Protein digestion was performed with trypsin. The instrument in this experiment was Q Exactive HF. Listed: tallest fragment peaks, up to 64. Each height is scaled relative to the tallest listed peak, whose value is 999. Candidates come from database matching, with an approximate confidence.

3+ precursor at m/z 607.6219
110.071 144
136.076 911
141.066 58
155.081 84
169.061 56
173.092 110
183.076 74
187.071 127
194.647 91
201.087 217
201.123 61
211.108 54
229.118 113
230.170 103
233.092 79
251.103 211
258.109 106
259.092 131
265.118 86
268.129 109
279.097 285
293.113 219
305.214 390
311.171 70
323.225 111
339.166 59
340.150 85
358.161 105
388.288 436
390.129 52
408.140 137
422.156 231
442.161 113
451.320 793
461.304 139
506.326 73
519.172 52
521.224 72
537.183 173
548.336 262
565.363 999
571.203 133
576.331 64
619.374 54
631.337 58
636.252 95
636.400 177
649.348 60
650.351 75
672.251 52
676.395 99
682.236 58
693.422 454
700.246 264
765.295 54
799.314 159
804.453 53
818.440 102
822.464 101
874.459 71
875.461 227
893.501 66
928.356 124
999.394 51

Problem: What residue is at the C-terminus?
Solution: It is lysine (K).

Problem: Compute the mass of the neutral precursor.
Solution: 1819.844 Da, obtained as 3 × (m/z − 1.00728).

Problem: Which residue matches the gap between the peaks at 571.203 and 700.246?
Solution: The spacing comes out at 129.043. That corresponds to glutamate (E), residue mass 129.043.

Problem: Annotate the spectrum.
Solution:
y2: 565.363
immonium Y: 136.076
y1: 451.320
y4: 693.422
intact tag: 305.214
b2: 279.097
b5: 700.246
y2-17: 548.336
int(YEE): 422.156
int(YE): 293.113
int(EA): 201.087
a2: 251.103
y3: 636.400
int(DYEE): 537.183
b6: 799.314
int(DYE): 408.140
b4: 571.203
int(EE): 259.092
int(EG): 187.071
b7: 928.356
int(EV): 229.118
b3: 442.161
int(EA-28): 173.092
int(AEG): 258.109
int(EEV): 358.161
y5: 822.464
y4-17: 676.395
int(YE-28): 265.118
int(EEV-18): 340.150
int(EA-18): 183.076
int(YEEV): 521.224
y6: 893.501
int(EV-28): 201.123
b5-18: 682.236
int(EG-18): 169.061
y3-17: 619.374
int(EV-18): 211.108
y5-18: 804.453
a5: 672.251
int(DYE-18): 390.129
b8: 999.394

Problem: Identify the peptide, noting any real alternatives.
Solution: YDYEEVEAEGANK[TMTpro] (almost certain, 99%)

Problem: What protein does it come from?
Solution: Phosphoglucomutase-1 (Pgm1, P38652), residues 428 to 440.